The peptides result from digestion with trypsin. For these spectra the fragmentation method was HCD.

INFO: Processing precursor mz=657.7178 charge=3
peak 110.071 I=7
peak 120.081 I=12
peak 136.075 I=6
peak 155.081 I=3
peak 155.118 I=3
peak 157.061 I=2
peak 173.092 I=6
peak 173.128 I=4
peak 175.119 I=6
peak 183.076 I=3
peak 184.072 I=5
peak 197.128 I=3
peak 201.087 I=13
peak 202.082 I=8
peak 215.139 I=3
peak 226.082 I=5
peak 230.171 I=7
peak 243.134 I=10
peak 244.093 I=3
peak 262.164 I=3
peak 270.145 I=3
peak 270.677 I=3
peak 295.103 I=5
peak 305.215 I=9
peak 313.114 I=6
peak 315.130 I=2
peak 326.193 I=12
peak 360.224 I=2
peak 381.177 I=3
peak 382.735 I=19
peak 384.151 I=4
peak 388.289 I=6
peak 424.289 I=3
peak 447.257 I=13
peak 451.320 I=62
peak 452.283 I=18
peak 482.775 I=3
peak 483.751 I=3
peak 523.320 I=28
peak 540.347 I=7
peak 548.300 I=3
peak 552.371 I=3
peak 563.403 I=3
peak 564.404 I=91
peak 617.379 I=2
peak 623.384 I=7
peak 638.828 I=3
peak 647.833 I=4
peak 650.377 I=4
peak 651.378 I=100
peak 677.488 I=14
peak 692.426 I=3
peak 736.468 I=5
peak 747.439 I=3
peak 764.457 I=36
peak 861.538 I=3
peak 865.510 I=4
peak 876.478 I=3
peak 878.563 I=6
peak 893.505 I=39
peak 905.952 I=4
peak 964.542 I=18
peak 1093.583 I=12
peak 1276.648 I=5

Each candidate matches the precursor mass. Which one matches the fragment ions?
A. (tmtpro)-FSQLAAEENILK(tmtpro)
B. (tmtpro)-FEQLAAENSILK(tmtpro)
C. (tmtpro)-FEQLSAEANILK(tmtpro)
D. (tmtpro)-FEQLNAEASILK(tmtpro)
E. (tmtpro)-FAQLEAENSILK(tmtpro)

E, which is (tmtpro)-FAQLEAENSILK(tmtpro).

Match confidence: 99%
Matched peaks:
* 120.081 = imm(F)
* 173.092 = int EA-CO
* 183.076 = int EA-H2O
* 184.072 = int NS-H2O
* 201.087 = int EA
* 202.082 = int NS
* 215.139 = int LE-CO
* 226.082 = int EN-H2O
* 243.134 = int LE
* 244.093 = int EN
* 305.215 = whole tag
* 315.130 = int AEN
* 424.289 = a1
* 451.320 = y1
* 452.283 = b1
* 523.320 = b2
* 564.404 = y2
* 623.384 = a3
* 651.378 = b3
* 677.488 = y3
* 736.468 = a4
* 747.439 = b4-NH3
* 764.457 = b4
* 861.538 = y5-NH3
* 865.510 = a5
* 876.478 = b5-NH3
* 878.563 = y5
* 893.505 = b5
* 964.542 = b6
* 1093.583 = b7
* 1276.648 = b9-H2O